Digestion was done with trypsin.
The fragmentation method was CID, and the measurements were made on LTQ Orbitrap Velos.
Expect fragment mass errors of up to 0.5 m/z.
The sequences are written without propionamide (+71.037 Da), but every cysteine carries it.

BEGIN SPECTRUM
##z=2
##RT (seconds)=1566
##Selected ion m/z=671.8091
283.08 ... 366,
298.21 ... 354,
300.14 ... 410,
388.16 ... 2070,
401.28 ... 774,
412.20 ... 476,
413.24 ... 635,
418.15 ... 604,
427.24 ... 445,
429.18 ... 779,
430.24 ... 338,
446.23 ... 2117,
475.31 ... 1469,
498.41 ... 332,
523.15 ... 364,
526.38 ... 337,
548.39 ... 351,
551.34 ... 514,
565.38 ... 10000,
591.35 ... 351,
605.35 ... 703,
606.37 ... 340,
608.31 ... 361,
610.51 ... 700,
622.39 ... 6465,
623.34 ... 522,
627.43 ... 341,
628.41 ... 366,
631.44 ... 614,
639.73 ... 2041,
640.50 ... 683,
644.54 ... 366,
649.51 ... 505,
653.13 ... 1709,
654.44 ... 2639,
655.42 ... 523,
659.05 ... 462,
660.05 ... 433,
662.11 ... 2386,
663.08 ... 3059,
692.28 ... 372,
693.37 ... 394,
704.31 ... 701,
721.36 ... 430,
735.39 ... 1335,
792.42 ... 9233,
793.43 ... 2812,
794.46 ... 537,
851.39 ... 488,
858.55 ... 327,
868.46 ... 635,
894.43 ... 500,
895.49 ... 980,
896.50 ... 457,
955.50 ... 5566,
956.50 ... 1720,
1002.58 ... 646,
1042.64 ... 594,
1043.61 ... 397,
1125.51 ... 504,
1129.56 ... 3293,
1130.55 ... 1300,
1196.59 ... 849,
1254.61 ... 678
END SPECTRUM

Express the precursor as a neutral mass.
That works out to 1341.604 Da: (m/z − 1.00728) × 2.

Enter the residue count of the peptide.
11 residues.

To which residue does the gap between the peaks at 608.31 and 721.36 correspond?
A residue mass of 113.08, that of leucine or isoleucine (L/I), matches the observed gap of 113.05.

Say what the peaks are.
y_4: 475.31
y_5 +M[+15.9949]: 622.39
y_6 +L: 735.39
y_7 +G: 792.42
y_8 +Y: 955.50
y_9 +C: 1129.56
y_9++: 565.38
b_3 +VNC: 388.16
b_4 +Y: 551.34
b_5 +G: 608.31
b_6 +L: 721.36
b_7 +M[+15.9949]: 868.46
b_9 +EQ: 1125.51
b_10 +A: 1196.59
y_5-NH3: 605.35
b_5-NH3: 591.35
b_6-NH3: 704.31
b_7-NH3: 851.39
a_6: 693.37
prec-H2O++: 663.08
y_5-NH3 isotope: 606.37
y_5 isotope: 623.34
y_7 isotope: 793.43
y_8 isotope: 956.50
y_9 isotope: 1130.55

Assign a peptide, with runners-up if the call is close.
1. VNCYGLM[+15.9949]EQAK (prob. 99%)

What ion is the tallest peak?
m/z: 565.38 | Ion: y_9++ | Description: the last 9 residues (CYGLMEQAK), charge 2+

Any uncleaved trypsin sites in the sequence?
Missed sites: 0.

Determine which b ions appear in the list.
b3, b4, b5, b6, b7, b9 and b10.

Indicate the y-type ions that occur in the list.
y4, y5, y6, y7, y8 and y9.